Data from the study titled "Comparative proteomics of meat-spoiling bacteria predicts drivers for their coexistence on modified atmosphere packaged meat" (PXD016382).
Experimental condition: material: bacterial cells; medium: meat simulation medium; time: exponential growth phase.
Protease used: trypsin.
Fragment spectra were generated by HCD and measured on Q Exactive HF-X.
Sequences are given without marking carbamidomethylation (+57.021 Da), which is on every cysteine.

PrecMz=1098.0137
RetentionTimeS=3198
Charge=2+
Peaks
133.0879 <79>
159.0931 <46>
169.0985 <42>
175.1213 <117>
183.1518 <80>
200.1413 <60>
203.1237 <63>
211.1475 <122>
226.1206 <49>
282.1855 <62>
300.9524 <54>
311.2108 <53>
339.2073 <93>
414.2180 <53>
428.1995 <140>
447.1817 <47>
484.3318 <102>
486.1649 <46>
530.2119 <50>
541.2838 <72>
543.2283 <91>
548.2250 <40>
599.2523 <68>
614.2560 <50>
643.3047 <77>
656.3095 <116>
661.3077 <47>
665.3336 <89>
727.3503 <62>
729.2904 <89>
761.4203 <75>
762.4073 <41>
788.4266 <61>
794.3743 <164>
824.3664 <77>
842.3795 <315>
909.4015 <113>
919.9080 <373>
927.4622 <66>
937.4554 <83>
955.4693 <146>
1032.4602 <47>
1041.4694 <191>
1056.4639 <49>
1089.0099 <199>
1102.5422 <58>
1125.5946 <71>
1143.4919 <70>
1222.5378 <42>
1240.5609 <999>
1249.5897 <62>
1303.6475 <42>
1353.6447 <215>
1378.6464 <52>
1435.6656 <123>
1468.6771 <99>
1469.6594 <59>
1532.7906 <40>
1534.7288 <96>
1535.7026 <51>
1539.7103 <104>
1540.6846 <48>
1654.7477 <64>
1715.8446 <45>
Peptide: LPAGW(ox)DADLPSFDEGSSTASR
Confidence in the match: strong, 90%
Error: +14.3 ppm; Matched intensity: 69%; Cleavages seen: 14 of 20; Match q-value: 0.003; Protein match: Transketolase (tkt, A0A1D2K664); Protein positions: 336-356; Stretches of unproven order: P10-S11, G15-S20
Assignments:
ion	m/z
y1	175.12
y7	665.33
y8	794.37
y9	909.40
y10	1056.46
y12	1240.56
y13	1353.64
y14	1468.68
y15	1539.71
y16	1654.75
y20²⁺	1041.47
b2	211.15
b3	282.19
b4	339.21
b5	541.28
b6	656.31
b7	727.35
b8	842.38
b9	955.47
y12-H2O	1222.54
y17-H2O²⁺	919.91
y20-H2O²⁺	1032.46
b8-H2O	824.37
b9-H2O	937.46
a2	183.15
a4	311.21
precursor-H2O²⁺	1089.01
int PA	169.10
int PAG	226.12
int PAGW(ox)	428.20
int PAGW(ox)D	543.23
immonium W	159.09